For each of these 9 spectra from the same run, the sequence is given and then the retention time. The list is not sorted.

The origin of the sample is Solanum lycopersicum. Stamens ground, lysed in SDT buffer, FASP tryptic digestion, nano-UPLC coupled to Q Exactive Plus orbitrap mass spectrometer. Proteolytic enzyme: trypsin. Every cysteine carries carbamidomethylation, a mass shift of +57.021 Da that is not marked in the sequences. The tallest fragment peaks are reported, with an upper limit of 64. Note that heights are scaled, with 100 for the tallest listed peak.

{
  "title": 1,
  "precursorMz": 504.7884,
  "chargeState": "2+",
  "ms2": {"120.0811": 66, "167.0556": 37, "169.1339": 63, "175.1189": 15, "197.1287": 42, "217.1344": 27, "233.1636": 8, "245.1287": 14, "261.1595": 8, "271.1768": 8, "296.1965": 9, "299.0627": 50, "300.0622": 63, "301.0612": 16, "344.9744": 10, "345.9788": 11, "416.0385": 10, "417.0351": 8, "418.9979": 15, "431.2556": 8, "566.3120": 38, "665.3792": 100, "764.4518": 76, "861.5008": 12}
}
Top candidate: FPVVMFIR, 0.99
Annotation: imm(F) at 120.0811, internal PV-CO at 169.1339, y1 at 175.1189, internal PV at 197.1287, a2 at 217.1344, internal FI-CO at 233.1636, b2 at 245.1287, internal FI at 261.1595, y2-NH3 at 271.1768, internal PVV at 296.1965, y7^2 at 431.2556, y4 at 566.3120, y5 at 665.3792, y6 at 764.4518, y7 at 861.5008
Retention time: 90.0 min

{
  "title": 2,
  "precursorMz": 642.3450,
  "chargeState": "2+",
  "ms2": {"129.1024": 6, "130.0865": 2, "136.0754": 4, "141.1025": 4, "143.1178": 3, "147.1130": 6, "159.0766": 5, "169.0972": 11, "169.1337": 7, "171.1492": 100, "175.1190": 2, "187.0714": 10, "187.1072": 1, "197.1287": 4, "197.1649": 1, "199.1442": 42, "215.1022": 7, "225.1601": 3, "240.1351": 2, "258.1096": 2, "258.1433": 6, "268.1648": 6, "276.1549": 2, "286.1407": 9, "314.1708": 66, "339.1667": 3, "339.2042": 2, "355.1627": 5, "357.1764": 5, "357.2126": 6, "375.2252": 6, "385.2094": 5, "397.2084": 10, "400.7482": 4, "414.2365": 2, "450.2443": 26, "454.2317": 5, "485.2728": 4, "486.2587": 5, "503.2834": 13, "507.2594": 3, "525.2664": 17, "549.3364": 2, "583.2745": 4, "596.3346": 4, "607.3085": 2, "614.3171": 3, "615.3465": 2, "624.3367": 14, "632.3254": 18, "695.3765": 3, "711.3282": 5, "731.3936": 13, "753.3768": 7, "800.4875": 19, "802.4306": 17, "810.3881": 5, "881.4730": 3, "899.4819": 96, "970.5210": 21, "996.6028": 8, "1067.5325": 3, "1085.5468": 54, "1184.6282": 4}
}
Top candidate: VVDAPAVEQVEK, 0.99
Annotation: y1-H2O at 129.1024, y1-NH3 at 130.0865, internal AP-CO at 141.1025, y1 at 147.1130, internal DA-CO at 159.0766, internal AP at 169.0972, a2 at 171.1492, internal DA at 187.0714, internal VD-CO at 187.1072, b2 at 199.1442, internal VD at 215.1022, internal APA at 240.1351, internal EQ at 258.1096, y2-H2O at 258.1433, internal PAV at 268.1648, y2 at 276.1549, internal VDA at 286.1407, b3 at 314.1708, internal VEQ-H2O at 339.1667, internal APAV at 339.2042, internal DAPA at 355.1627, internal VEQ at 357.1764, y3-H2O at 357.2126, y3 at 375.2252, b4 at 385.2094, internal PAVE at 397.2084, y8^2 at 450.2443, y4-H2O at 485.2728, y4-NH3 at 486.2587, y4 at 503.2834, internal PAVEQ at 525.2664, y5-H2O at 614.3171, internal PAVEQV at 624.3367, y5 at 632.3254, y6 at 731.3936, y7 at 802.4306, y8-H2O at 881.4730, y8 at 899.4819, y9 at 970.5210, y10-H2O at 1067.5325, y10 at 1085.5468
Retention time: 44.4 min

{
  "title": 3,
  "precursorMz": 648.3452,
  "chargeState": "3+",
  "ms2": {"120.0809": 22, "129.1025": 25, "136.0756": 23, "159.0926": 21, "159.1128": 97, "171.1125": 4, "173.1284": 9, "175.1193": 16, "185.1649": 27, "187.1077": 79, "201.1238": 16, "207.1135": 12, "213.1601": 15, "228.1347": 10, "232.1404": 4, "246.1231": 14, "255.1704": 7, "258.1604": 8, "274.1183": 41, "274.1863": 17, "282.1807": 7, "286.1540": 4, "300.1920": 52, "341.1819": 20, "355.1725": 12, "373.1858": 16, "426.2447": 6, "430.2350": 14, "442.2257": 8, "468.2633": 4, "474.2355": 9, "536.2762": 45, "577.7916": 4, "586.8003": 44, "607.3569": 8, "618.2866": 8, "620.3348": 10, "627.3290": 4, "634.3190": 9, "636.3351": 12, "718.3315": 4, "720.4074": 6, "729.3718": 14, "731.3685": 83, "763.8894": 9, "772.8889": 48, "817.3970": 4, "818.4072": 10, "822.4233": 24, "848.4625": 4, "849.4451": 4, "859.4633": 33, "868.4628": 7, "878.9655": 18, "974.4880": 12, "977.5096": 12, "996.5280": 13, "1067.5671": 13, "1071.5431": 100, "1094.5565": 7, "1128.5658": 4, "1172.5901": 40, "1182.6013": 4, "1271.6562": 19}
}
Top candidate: SVIVSWVTPDKPGSSEVR, 0.99
Annotation: imm(W) at 159.0926, a2 at 159.1128, internal VT-CO at 173.1284, y1 at 175.1193, internal VI-CO at 185.1649, b2 at 187.1077, internal VT at 201.1238, internal VI at 213.1601, internal SW-CO at 246.1231, internal WV-CO at 258.1604, internal SW at 274.1183, y2 at 274.1863, b3-H2O at 282.1807, internal WV at 286.1540, b3 at 300.1920, internal PDK at 341.1819, internal VSW at 373.1858, y8^2 at 430.2350, internal SWVT at 474.2355, y10^2 at 536.2762, y11-H2O^2 at 577.7916, y11^2 at 586.8003, y12-H2O^2 at 627.3290, y6 at 634.3190, y12^2 at 636.3351, y13^2 at 729.3718, y7 at 731.3685, y14-H2O^2 at 763.8894, y14^2 at 772.8889, y15^2 at 822.4233, y8 at 859.4633, y16^2 at 878.9655, y9 at 974.4880, y10 at 1071.5431, y11 at 1172.5901, y12 at 1271.6562
Retention time: 65.5 min

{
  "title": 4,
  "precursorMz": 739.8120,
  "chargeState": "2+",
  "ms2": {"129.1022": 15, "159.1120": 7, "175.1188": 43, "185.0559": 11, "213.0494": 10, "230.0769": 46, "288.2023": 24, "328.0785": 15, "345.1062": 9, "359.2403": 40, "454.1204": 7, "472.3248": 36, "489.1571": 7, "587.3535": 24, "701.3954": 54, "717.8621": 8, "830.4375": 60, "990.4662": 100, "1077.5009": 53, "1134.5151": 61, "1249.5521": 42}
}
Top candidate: DNDGSCENDLALR, 0.99
Annotation: y1 at 175.1188, b2-NH3 at 213.0494, b2 at 230.0769, y2 at 288.2023, b3-NH3 at 328.0785, b3 at 345.1062, y3 at 359.2403, y4 at 472.3248, b5 at 489.1571, y5 at 587.3535, y6 at 701.3954, y7 at 830.4375, y8 at 990.4662, y9 at 1077.5009, y10 at 1134.5151, y11 at 1249.5521
Retention time: 42.7 min

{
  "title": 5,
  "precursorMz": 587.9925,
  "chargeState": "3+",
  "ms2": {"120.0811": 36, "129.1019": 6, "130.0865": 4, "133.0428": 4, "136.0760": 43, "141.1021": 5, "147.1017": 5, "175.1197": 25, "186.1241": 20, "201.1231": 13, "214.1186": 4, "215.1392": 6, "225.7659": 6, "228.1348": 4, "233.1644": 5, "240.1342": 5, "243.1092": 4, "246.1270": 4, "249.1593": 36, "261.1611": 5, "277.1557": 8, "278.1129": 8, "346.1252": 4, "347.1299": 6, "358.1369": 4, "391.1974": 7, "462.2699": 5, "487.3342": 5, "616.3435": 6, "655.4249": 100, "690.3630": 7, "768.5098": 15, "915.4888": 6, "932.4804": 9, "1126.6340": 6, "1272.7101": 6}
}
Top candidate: IYNVFDNQLPAALKR, 0.99
Annotation: imm(F) at 120.0811, imm(Y) at 136.0760, y1 at 175.1197, internal NV-CO at 186.1241, internal NV at 214.1186, internal PAA at 240.1342, internal NQ at 243.1092, a2 at 249.1593, b2 at 277.1557, internal YN at 278.1129, internal DNQ at 358.1369, b3 at 391.1974, y4 at 487.3342, y6 at 655.4249, y7 at 768.5098, y11 at 1272.7101
Retention time: 76.0 min

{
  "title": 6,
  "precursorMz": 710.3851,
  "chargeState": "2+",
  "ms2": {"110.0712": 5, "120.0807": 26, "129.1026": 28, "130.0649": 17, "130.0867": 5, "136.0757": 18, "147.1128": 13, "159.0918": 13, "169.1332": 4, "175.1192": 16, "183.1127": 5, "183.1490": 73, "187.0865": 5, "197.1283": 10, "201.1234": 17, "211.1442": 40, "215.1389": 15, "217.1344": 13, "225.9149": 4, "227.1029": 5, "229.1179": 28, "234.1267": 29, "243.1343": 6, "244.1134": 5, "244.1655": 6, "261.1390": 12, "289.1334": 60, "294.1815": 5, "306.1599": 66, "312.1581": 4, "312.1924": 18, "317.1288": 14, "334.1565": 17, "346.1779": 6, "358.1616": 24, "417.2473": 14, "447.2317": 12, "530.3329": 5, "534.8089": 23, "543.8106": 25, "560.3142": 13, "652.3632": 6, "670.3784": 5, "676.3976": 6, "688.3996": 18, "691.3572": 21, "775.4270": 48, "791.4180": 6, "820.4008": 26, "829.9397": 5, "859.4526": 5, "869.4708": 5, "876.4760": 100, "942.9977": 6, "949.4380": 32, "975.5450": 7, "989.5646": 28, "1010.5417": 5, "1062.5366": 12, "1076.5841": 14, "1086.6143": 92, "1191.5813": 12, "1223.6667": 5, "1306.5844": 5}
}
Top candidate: WFPLTSGTLAQAK, 0.99
Annotation: imm(F) at 120.0807, y1-H2O at 129.1026, y1-NH3 at 130.0867, y1 at 147.1128, imm(W) at 159.0918, internal PL-CO at 183.1490, internal LT-H2O at 197.1283, y2-NH3 at 201.1234, internal PL at 211.1442, internal LT at 215.1389, internal PLT-H2O at 294.1815, a2 at 306.1599, internal PLT at 312.1924, b2 at 334.1565, y4 at 417.2473, y5 at 530.3329, y11-H2O^2 at 534.8089, y11^2 at 543.8106, y7-H2O at 670.3784, y7 at 688.3996, y8 at 775.4270, y9-NH3 at 859.4526, y9 at 876.4760, y10 at 989.5646, y11 at 1086.6143
Retention time: 78.8 min

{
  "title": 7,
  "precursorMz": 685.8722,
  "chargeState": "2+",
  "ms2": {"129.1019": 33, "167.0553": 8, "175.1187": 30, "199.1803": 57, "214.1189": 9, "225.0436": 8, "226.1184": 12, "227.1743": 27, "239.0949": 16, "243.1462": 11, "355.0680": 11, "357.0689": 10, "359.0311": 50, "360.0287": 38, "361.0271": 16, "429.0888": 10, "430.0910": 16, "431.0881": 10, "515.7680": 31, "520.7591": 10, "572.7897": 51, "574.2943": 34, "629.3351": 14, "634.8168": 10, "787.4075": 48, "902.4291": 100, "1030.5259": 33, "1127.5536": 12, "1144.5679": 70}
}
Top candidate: IINKDNVQEAAR, 0.99
Annotation: y1 at 175.1187, a2 at 199.1803, internal NV at 214.1189, b2 at 227.1743, internal NK at 243.1462, y9^2 at 515.7680, y10^2 at 572.7897, y5 at 574.2943, y11^2 at 629.3351, y7 at 787.4075, y8 at 902.4291, y9 at 1030.5259, y10-NH3 at 1127.5536, y10 at 1144.5679
Retention time: 28.8 min

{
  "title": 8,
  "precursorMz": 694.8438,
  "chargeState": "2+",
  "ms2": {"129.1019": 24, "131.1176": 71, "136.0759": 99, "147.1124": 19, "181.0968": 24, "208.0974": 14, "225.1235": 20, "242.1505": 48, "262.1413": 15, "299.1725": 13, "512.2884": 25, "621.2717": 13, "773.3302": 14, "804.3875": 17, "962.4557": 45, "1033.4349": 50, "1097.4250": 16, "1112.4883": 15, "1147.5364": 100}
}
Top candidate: LQGQGTYEHLDK, 0.99
Annotation: y1-H2O at 129.1019, imm(Y) at 136.0759, y1 at 147.1124, b2-NH3 at 225.1235, b2 at 242.1505, y2 at 262.1413, b3 at 299.1725, y4 at 512.2884, y6 at 804.3875, y8 at 962.4557, y10 at 1147.5364
Retention time: 32.0 min

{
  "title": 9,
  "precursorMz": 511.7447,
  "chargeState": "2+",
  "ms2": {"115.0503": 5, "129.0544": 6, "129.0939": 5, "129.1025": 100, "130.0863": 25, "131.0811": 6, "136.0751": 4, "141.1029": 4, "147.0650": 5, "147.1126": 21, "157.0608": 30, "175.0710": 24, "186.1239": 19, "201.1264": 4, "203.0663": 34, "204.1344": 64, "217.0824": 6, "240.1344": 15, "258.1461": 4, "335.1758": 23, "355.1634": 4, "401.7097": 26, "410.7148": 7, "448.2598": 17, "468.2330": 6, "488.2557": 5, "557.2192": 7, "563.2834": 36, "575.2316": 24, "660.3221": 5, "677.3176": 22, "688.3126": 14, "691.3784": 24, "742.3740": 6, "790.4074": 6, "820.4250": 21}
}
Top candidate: SDEKDLMGK, 0.99
Annotation: y1-H2O at 129.1025, y1-NH3 at 130.0863, y1 at 147.1126, a2 at 175.0710, y2-H2O at 186.1239, b2 at 203.0663, y2 at 204.1344, internal EK-H2O at 240.1344, internal EK at 258.1461, y3 at 335.1758, y7-H2O^2 at 401.7097, y7^2 at 410.7148, y4 at 448.2598, y8^2 at 468.2330, internal KDLM at 488.2557, b5-H2O at 557.2192, y5 at 563.2834, b5 at 575.2316, a6 at 660.3221, b6 at 688.3126, y6 at 691.3784, y7 at 820.4250
Retention time: 26.0 min